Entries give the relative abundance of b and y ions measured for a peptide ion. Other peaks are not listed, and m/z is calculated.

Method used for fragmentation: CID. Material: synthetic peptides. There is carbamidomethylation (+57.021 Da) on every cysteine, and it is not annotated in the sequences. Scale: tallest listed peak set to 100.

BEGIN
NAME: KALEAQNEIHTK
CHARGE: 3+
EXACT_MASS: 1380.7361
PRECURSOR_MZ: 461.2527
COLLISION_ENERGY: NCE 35
MZ        Rel. Int. Annotation
=============================
147.113   3         y1
157.115   1         b3++
193.113   1         y3++
200.139   3         b2
221.637   1         b4++
248.160   14        y2
249.655   5         y4++
257.155   3         b5++
313.223   6         b3
314.177   5         y5++
321.184   3         b6++
371.198   13        y6++
378.206   14        b7++
385.219   19        y3
435.227   5         y7++
442.266   21        b4
442.727   21        b8++
470.746   8         y8++
498.303   32        y4
499.269   7         b9++
513.303   18        b5
535.267   10        y9++
567.799   27        b10++
591.809   24        y10++
618.323   19        b11++
627.328   100       y11++
627.346   100       y5
641.362   12        b6
741.389   30        y6
755.405   6         b7
869.448   2         y7
884.447   5         b8
940.485   2         y8
997.531   2         b9
1069.527  1         y9
END

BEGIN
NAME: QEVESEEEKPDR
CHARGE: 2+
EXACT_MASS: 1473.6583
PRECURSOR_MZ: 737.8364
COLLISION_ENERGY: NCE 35
MZ        Rel. Int. Annotation
=============================
258.108   8         b2
357.177   12        b3
387.193   100       y6++
387.199   100       y3
451.714   2         y7++
486.219   14        b4
495.230   21        y8++
515.294   95        y4
559.752   15        y9++
573.251   1         b5
593.267   5         b10++
609.286   64        y10++
644.336   79        y5
673.807   12        y11++
702.294   19        b6
773.379   39        y6
831.337   12        b7
902.421   19        y7
960.379   36        b8
989.453   64        y8
1088.474  17        b9
1118.496  41        y9
1217.564  34        y10
1300.554  16        b11
END

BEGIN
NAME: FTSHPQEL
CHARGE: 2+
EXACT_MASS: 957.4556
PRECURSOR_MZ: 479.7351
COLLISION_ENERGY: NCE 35
MZ        Rel. Int. Annotation
=============================
237.111   1         b4++
249.123   37        b2
261.145   10        y2
312.161   1         y5++
336.155   2         b3
349.666   6         b6++
389.203   2         y3
406.201   3         y7++
414.188   100       b7++
473.214   22        b4
486.256   32        y4
570.267   2         b5
623.315   4         y5
698.326   61        b6
710.347   97        y6
811.394   19        y7
827.368   79        b7
END

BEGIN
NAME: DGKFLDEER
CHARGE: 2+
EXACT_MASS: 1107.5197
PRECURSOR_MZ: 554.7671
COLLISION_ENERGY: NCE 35
MZ        Rel. Int. Annotation
=============================
173.056   1         b2
175.119   8         y1
224.613   1         b4++
281.155   1         b5++
301.151   6         b3
304.162   24        y2
403.190   1         b7++
404.695   1         y6++
433.204   35        y3
448.219   24        b4
467.711   7         b8++
468.743   22        y7++
497.254   100       y8++
548.231   21        y4
561.303   9         b5
661.315   47        y5
676.330   28        b6
805.373   16        b7
808.384   80        y6
934.415   9         b8
936.479   1         y7
END

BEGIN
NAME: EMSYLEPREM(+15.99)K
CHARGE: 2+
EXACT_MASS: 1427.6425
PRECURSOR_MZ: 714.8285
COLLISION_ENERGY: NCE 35
MZ        Rel. Int. Annotation
=============================
261.090   2         b2
294.148   6         y2
338.676   1         y5++
348.122   3         b3
403.197   1         y6++
423.191   1         y3
459.739   4         y7++
511.186   3         b4
541.271   11        y8++
568.258   1         b9++
579.292   4         y4
584.787   31        y9++
624.270   5         b5
641.776   2         b10++
650.307   9         y10++
676.345   100       y5
753.312   6         b6
805.387   43        y6
850.365   1         b7
918.471   27        y7
1006.466  2         b8
1081.535  6         y8
1135.509  12        b9
1168.567  11        y9
1282.544  4         b10
1299.607  1         y10
END

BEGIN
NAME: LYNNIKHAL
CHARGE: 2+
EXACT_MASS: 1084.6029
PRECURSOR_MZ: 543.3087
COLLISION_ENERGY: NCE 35
MZ        Rel. Int. Annotation
=============================
203.139   8         y2
277.155   16        b2
340.198   20        y3
391.198   4         b3
405.235   34        y7++
442.243   14        b7++
468.293   29        y4
477.761   86        b8++
486.767   100       y8++
505.241   8         b4
581.377   10        y5
618.325   16        b5
695.420   13        y6
746.420   3         b6
809.463   43        y7
883.478   3         b7
954.516   1         b8
972.526   4         y8
END

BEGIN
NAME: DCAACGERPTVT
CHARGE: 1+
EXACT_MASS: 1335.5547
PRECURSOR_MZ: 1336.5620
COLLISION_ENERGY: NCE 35
MZ        Rel. Int. Annotation
=============================
417.234   3         y4
418.139   5         b4
573.336   36        y5
578.170   6         b5
635.191   3         b6
702.378   4         y6
759.400   8         y7
764.234   10        b7
919.430   5         y8
920.335   62        b8
990.467   6         y9
1017.388  1         b9
1061.504  8         y10
1118.435  7         b10
1217.504  14        b11
1221.535  100       y11
END

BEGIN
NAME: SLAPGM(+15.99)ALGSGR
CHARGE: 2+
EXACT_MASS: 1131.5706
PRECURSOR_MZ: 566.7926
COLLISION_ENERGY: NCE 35
MZ        Rel. Int. Annotation
=============================
175.119   1         y1
201.123   5         b2
232.140   1         y2
272.160   7         b3
280.661   1         y6++
319.172   1         y3
354.179   1         y7++
369.213   1         b4
376.194   5         y4
382.690   1         y8++
426.235   1         b5
431.216   100       y9++
466.735   58        y10++
489.278   2         y5
523.277   1         y11++
560.315   2         y6
573.270   1         b6
644.307   1         b7
707.350   1         y7
757.391   3         b8
764.372   2         y8
814.413   1         b9
861.425   29        y9
901.445   1         b10
932.462   5         y10
958.466   1         b11
END

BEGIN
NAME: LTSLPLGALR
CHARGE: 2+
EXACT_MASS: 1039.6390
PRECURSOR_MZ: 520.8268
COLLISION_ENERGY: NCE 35
MZ        Rel. Int. Annotation
=============================
175.119   2         y1
215.139   14        b2
265.176   1         y5++
288.203   4         y2
302.171   7         b3
313.703   12        y6++
359.240   2         y3
370.245   4         y7++
413.761   4         y8++
415.255   22        b4
416.262   12        y4
464.285   7         y9++
512.308   36        b5
529.346   4         y5
625.392   4         b6
626.398   100       y6
682.413   1         b7
739.482   5         y7
753.451   2         b8
826.515   47        y8
866.535   3         b9
927.562   4         y9
END

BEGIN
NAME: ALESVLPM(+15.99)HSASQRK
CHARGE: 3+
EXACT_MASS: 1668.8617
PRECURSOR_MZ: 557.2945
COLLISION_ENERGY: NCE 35
MZ        Rel. Int. Annotation
=============================
185.128   7         b2
216.140   1         y3++
295.174   1         y5++
303.214   1         y2
314.171   3         b3
401.203   3         b4
431.272   1         y3
480.738   3         y8++
497.755   2         b9++
500.271   6         b5
518.305   52        y4
529.264   21        y9++
541.271   1         b10++
585.806   40        y10++
589.342   1         y5
613.356   3         b6
635.340   21        y11++
676.374   1         y6
678.856   53        y12++
710.408   1         b7
743.378   100       y13++
762.385   2         b14++
799.920   1         y14++
813.433   1         y7
857.444   1         b8
994.503   1         b9
1057.521  1         y9
1239.604  1         b12
END

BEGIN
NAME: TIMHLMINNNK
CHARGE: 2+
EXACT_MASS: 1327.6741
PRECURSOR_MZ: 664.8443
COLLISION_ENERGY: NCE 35
MZ        Rel. Int. Annotation
=============================
215.139   4         b2
261.156   3         y2
346.180   3         b3
364.185   3         b6++
367.187   1         y6++
375.199   6         y3
423.729   1         y7++
483.238   22        b4
489.242   27        y4
492.258   48        y8++
534.770   2         b9++
557.778   100       y9++
591.792   3         b10++
596.323   60        b5
602.326   27        y5
614.320   9         y10++
727.363   22        b6
733.366   75        y6
840.447   24        b7
846.450   69        y7
954.490   10        b8
983.509   32        y8
1068.533  6         b9
1114.550  24        y9
1182.576  6         b10
1227.634  1         y10
END

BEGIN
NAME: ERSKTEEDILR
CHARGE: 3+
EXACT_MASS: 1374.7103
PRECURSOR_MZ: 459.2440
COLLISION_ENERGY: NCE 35
MZ        Rel. Int. Annotation
=============================
143.579   1         b2++
144.605   1         y2++
175.119   21        y1
187.095   2         b3++
201.147   6         y3++
251.143   3         b4++
258.661   1         y4++
286.151   8         b2
288.203   44        y2
301.666   10        b5++
323.182   1         y5++
366.188   18        b6++
373.183   8         b3
387.703   4         y6++
401.287   75        y3
430.709   12        b7++
438.227   16        y7++
488.223   30        b8++
501.278   94        b4
502.275   25        y8++
516.314   99        y4
544.765   18        b9++
545.791   13        y9++
601.307   10        b10++
602.326   8         b5
623.841   1         y10++
645.357   100       y5
731.368   6         b6
774.399   32        y6
860.411   2         b7
875.447   6         y7
975.438   1         b8
1003.542  1         y8
1088.522  1         b9
1090.574  1         y9
END

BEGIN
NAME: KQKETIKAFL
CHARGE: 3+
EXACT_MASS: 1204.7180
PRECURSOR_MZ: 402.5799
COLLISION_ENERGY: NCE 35
MZ        Rel. Int. Annotation
=============================
129.084   7         b2++
132.102   17        y1
257.161   3         b2
257.653   3         b4++
279.170   4         y2
296.197   1         y5++
308.177   2         b5++
350.207   7         y3
364.719   4         b6++
385.256   15        b3
411.242   1         y7++
428.766   2         b7++
464.285   8         b8++
475.289   3         y8++
478.302   15        y4
514.298   1         b4
537.819   100       b9++
539.319   10        y9++
591.386   9         y5
615.346   1         b5
692.434   5         y6
728.430   1         b6
821.477   1         y7
856.525   1         b7
927.562   1         b8
END